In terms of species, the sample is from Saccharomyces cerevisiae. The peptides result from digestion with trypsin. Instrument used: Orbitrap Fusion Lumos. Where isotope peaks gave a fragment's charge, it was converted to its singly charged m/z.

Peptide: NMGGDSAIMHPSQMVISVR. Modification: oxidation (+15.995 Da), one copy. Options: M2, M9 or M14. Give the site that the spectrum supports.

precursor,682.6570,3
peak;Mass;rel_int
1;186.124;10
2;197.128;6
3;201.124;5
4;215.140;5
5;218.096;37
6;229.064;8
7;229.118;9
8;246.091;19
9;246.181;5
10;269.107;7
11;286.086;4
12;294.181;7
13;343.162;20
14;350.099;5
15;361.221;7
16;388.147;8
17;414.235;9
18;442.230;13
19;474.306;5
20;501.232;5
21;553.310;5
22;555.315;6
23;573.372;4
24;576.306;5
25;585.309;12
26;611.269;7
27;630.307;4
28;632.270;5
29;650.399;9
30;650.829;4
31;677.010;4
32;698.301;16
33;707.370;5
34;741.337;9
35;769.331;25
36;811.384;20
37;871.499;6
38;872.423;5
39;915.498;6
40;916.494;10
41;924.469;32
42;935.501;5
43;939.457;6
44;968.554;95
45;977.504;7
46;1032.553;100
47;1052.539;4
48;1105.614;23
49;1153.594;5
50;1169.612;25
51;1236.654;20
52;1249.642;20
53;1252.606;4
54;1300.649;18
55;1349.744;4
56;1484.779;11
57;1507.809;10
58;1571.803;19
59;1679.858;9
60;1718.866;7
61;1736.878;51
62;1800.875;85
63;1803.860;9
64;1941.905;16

Fits M14, not M9: y10^2+ at 585.309, y9 at 1032.553 and y10 at 1169.612. With the modification on M14 there is a fit to y9 at 1032.553, y10 at 1169.612 and y17 at 1800.875; with it on M2 there is not. M14 is the modified position, so the peptide reads NMGGDSAIMHPSQM(+15.99)VISVR.

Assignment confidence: very high
Peak annotations: 201.12 (internal IS), 218.10 (a2), 229.06 (b2-NH3), 246.09 (b2), 269.11 (internal MH), 286.09 (b3-NH3), 361.22 (y3), 474.31 (y4), 553.31 (y10-CH4SO^2+), 573.37 (y5), 576.31 (y10-H2O^2+), 585.31 (y10^2+), 650.83 (y11^2+), 707.37 (y12^2+), 871.50 (y8-CH4SO), 872.42 (y16^2+), 935.50 (y8), 968.55 (y9-CH4SO), 1032.55 (y9), 1105.61 (y10-CH4SO), 1169.61 (y10), 1236.65 (y11-CH4SO), 1300.65 (y11), 1349.74 (y12-CH4SO), 1484.78 (y13), 1507.81 (y14-CH4SO), 1571.80 (y14), 1679.86 (y16-CH4SO), 1736.88 (y17-CH4SO), 1800.88 (y17)